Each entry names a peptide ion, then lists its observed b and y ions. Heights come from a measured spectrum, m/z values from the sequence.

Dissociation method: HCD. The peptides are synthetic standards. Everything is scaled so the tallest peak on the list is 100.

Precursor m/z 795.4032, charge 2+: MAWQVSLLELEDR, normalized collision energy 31
175.119 (18) = y1
203.085 (7) = b2
290.146 (9) = y2
389.164 (12) = b3
419.188 (6) = y3
517.223 (16) = b4
532.273 (13) = y4
616.291 (12) = b5
661.315 (18) = y5
774.399 (32) = y6
887.483 (20) = y7
974.515 (100) = y8
1058.534 (3) = b9
1073.584 (69) = y9
1201.642 (30) = y10
1387.722 (6) = y11
1458.759 (4) = y12

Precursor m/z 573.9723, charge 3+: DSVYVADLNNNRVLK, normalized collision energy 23
147.113 (5) = y1
203.066 (9) = b2
260.197 (2) = y2
302.135 (9) = b3
429.251 (1) = y7++
465.198 (4) = b4
485.793 (2) = y8++
543.307 (5) = y9++
564.266 (2) = b5
578.825 (32) = y10++
628.359 (44) = y11++
709.891 (100) = y12++
759.425 (21) = y13++

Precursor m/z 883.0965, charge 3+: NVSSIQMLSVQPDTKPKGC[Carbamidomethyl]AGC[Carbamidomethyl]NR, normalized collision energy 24
214.119 (84) = b2
301.151 (19) = b3
388.183 (11) = b4
501.267 (15) = b5
510.229 (15) = y9++
624.800 (17) = y11++
629.325 (14) = b6
730.840 (49) = y13++
760.366 (15) = b7
794.870 (22) = y14++
844.404 (40) = y15++
873.450 (15) = b8
887.920 (100) = y16++
944.462 (62) = y17++
1009.982 (60) = y18++
1019.451 (26) = y9
1074.011 (87) = y19++
1130.553 (12) = y20++
1174.069 (19) = y21++
1217.585 (51) = y22++